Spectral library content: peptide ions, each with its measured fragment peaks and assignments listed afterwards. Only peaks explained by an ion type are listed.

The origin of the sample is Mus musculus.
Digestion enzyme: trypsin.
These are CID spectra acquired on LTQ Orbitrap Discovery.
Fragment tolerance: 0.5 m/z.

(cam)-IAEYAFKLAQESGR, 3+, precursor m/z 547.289
760.45(9) "y7"
735.36(41) "y13(2+)"
699.86(100) "y12(2+)"
635.40(29) "y11(2+)"
576.37(11) "y5"
448.34(6) "y4"
214.28(12) "a2 or y2-H2O"
Certainty: high

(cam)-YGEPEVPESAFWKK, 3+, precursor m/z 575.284
993.45(5) "y8 isotope"
992.35(22) "y8"
752.55(47) "y13(2+)"
723.92(15) "y12(2+)"
714.88(30) "y12-H2O(2+)"
659.39(100) "y11(2+)"
632.11(9) "b11(2+)"
611.11(9) "y10(2+)"
496.90(33) "y8(2+)"
461.15(14) "y3"
407.00(14) "b3"
Certainty: high

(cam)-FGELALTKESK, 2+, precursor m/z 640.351
1133.39(19) "b10"
1075.46(25) "y10"
1047.64(12) "b9 isotope"
1046.47(73) "b9"
1018.46(39) "y9"
1001.44(9) "y9-NH3"
917.24(11) "b8"
890.61(25) "y8 isotope"
889.53(67) "y8"
789.18(12) "b7"
777.47(23) "y7 isotope"
776.38(100) "y7"
706.39(17) "y6 isotope"
705.41(73) "y6"
592.46(51) "y5"
575.16(33) "b5"
505.02(8) "b4 isotope"
504.15(49) "b4"
491.40(21) "y4"
473.19(10) "y4-H2O"
391.14(49) "b3"
363.32(14) "y3 or a3"
262.03(31) "b2"
234.22(17) "y2"
216.07(9) "y2-H2O"
Certainty: high